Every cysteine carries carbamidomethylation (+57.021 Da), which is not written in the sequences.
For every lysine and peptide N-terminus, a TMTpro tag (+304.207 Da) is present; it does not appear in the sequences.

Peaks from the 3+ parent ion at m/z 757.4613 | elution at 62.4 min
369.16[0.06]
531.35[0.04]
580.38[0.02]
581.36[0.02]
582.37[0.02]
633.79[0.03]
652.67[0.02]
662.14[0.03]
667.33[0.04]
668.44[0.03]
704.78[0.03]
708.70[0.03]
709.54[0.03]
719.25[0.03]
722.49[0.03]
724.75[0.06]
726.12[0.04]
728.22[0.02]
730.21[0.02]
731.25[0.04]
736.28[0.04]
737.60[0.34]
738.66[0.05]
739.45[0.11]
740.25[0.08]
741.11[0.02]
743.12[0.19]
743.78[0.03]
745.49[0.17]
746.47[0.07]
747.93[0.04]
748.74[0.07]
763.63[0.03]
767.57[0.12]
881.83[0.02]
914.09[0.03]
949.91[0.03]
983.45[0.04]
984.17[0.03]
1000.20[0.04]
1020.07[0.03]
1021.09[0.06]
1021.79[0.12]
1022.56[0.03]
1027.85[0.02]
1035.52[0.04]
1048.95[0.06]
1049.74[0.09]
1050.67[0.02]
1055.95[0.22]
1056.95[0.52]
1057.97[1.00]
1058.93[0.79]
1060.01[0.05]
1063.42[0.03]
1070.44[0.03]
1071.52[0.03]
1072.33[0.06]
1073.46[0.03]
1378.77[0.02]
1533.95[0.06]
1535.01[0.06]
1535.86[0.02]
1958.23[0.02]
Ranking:
1) KPTSAKPSSTTPR (confidence 0.90)
Explained intensity: 19%; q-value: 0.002; Source protein: Microtubule-associated protein 4 (MAP4, P27816); Species: Homo sapiens
Assigned peaks: 719.25 (y11²⁺) | 737.60 (b1) | 738.66 (b1 M+1) | 745.49 (y7) | 746.47 (y7 M+1) | 763.63 (b6²⁺) | 767.57 (y12²⁺) | 949.91 (b10²⁺) | 1000.20 (b11²⁺) | 1048.95 (b12²⁺) | 1533.95 (y12) | 1535.01 (y12 M+1)

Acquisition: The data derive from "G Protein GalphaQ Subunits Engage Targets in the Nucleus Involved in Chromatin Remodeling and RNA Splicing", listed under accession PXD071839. Source species: Homo sapiens. Proximity labeling screen to identify signaling partners of the G protein alpha subunit Galphaq in HEK293A cells using TurboID fused to wild-type or constitutively active (Q209L) Galphaq, with a plasma membrane-targeted TurboID-CaaX as a non-specific control, each in triplicate. Biotinylated proteins were captured by streptavidin and quantified by TMT10plex multiplexed LC-MS/MS. Biotin labeling (500 µM, 1 h), streptavidin pulldown, on-bead trypsin digestion, TMT10plex labeling, high-pH reversed-phase fractionation into 8 fractions; nano-LC C18 on Orbitrap Fusion with multinotch SPS-MS3; Proteome Discoverer 2.4. The sample: strain: HEK293A; material: cells; extract: streptavidin pulldown of biotinylated proteins; multiplexed conditions: Galphaq(Q209L)-TurboID, Galphaq(wild type)-TurboID, TurboID-CaaX control. Digestion protease: trypsin. Mass spectrometer: Orbitrap Fusion. Fragmentation method: CID. Expect fragment mass errors of up to 0.5 m/z.